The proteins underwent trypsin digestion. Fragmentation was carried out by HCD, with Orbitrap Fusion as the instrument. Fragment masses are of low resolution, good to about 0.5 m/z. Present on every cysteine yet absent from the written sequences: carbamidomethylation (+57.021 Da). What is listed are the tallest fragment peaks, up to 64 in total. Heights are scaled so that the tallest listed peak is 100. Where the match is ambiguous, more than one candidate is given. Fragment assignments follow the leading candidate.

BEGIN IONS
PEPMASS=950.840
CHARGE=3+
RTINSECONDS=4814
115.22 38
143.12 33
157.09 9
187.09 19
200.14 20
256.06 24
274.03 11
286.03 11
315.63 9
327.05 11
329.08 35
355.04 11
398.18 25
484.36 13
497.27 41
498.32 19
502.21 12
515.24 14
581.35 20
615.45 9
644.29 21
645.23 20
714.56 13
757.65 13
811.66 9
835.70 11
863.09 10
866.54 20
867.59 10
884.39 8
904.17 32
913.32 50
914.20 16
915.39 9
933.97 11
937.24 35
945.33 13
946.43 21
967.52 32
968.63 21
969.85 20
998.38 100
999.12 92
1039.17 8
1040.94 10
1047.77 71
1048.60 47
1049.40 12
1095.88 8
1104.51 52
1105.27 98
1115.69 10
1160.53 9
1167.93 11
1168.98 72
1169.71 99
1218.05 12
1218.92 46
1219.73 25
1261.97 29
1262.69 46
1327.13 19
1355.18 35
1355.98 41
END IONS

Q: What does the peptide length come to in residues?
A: It contains 26 residues.

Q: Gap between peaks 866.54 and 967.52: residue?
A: gap=100.98; residue=threonine (T); residue mass=101.05

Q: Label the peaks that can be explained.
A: {"y4": 581.35, "y7 +GVE": 866.54, "y8 +T": 967.52, "y8++": 484.36, "y18++": 998.38, "y19++ +V": 1047.77, "y20++ +I": 1104.51, "y21++ +E": 1168.98, "y22++ +V": 1218.05, "y23++ +S": 1261.97, "y25++ +GE": 1355.18, "b1 +[+43.0058]-V": 143.12, "b2 +G": 200.14, "b3 +E": 329.08, "b5 +SV": 515.24, "b6 +E": 644.29, "b4-H2O": 398.18, "b5-H2O": 497.27, "b12-NH3": 1262.69, "a1": 115.22, "y16++ or b9": 913.32, "b18-NH3++ or b18-H2O++": 933.97, "y7 13C": 867.59, "y8 13C": 968.63}

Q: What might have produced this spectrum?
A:
  [+43.0058]-VGESVEIVGIRPTTTTTVTGVEMFRK, 85%

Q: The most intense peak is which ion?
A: The peak at m/z 998.38 comes from y18++, that is, the last 18 residues (GIRPTTTTTVTGVEMFRK), charge 2+.

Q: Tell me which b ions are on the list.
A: b1, b2, b3, b5 and b6.